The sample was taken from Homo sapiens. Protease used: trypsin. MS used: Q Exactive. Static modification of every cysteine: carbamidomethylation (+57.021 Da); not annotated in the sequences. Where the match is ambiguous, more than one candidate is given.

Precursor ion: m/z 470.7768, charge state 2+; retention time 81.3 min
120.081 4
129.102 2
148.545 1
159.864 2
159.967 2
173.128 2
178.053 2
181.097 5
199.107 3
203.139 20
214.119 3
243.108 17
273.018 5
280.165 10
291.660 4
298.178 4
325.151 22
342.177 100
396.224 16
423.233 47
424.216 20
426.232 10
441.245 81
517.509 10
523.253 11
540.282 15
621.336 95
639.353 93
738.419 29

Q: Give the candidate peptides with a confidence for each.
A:
1) QNVVPTVLA 98%

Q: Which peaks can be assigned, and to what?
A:
342.177  b3
621.336  b6-H2O
639.353  b6
441.245  b4
423.233  b4-H2O
738.419  b7
325.151  b3-NH3
203.139  y2
424.216  b4-NH3
243.108  b2
280.165  internal-VPT-H2O
181.097  internal-PT-H2O
298.178  internal-VPT
214.119  internal-NV
199.107  internal-PT

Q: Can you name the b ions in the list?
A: b2, b3, b4, b6 and b7.